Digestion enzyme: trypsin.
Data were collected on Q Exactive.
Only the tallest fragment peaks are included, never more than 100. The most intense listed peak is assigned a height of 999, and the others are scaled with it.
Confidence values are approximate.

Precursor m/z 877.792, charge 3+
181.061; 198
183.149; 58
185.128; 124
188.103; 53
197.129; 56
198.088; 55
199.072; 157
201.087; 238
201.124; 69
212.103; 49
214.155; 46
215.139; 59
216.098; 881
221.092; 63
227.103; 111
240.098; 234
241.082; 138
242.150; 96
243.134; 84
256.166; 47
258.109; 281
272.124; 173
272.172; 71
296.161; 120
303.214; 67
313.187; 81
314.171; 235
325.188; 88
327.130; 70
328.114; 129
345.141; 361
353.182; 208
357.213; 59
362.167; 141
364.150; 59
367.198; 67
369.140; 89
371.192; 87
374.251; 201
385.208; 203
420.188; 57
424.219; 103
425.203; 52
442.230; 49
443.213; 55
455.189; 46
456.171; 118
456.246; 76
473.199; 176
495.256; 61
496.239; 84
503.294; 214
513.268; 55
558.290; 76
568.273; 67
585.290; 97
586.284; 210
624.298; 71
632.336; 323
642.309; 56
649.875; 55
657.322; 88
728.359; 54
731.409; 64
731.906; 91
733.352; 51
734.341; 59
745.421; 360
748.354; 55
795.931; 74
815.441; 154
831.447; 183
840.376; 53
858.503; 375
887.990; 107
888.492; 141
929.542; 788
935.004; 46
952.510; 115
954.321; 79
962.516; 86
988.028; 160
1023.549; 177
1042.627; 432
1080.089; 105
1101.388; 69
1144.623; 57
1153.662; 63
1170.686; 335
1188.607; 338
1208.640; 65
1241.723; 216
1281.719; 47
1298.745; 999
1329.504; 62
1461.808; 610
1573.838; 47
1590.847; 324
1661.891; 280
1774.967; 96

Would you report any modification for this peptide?
Nope.

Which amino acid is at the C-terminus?
R, arginine.

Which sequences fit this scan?
* SQEQLAAELAEYGAQIALLEEAKR (secure)

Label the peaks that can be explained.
{"y2": 303.214, "y3": 374.251, "y4": 503.294, "y5": 632.336, "y6": 745.421, "y7": 858.503, "y8": 929.542, "y9": 1042.627, "y10": 1170.686, "y11": 1241.723, "y12": 1298.745, "y12²⁺": 649.875, "y13": 1461.808, "y13²⁺": 731.409, "y14": 1590.847, "y14²⁺": 795.931, "y15": 1661.891, "y15²⁺": 831.447, "y16": 1774.967, "y16²⁺": 887.990, "y17²⁺": 952.510, "y18²⁺": 988.028, "y19²⁺": 1023.549, "y20²⁺": 1080.089, "y22²⁺": 1208.640, "b2": 216.098, "b3": 345.141, "b4": 473.199, "b5": 586.284, "b6": 657.322, "b7": 728.359, "y10-NH3": 1153.662, "y12-NH3": 1281.719, "b2-H2O": 198.088, "b2-NH3": 199.072, "b3-H2O": 327.130, "b3-NH3": 328.114, "b4-H2O": 455.189, "b4-NH3": 456.171, "b5-H2O": 568.273, "b8-NH3": 840.376, "a2": 188.103, "a5": 558.290, "internal LA": 185.128, "internal AE": 201.087, "internal QL-CO": 214.155, "internal EL-CO": 215.139, "internal YG": 221.092, "internal QE-H2O": 240.098, "internal QL": 242.150, "internal EL": 243.134, "internal LAA": 256.166, "internal QE": 258.109, "internal AAE": 272.124, "internal AEL-H2O": 296.161, "internal QLA": 313.187, "internal AEL": 314.171, "internal EQL-H2O": 353.182, "internal AEY": 364.150, "internal EQL": 371.192, "internal LAAE": 385.208, "internal YGAQ": 420.188, "internal EQLA": 442.230, "internal ELAE": 443.213, "y13²⁺ 13C": 731.906, "y16²⁺ 13C": 888.492}

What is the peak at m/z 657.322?
The peak at m/z 657.322 is assigned to b6, which represents the first 6 residues (SQEQLA), charge 1+.

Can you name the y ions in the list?
y2, y3, y4, y5, y6, y7, y8, y9, y10, y11, y12, y13, y14, y15, y16, y17, y18, y19, y20 and y22.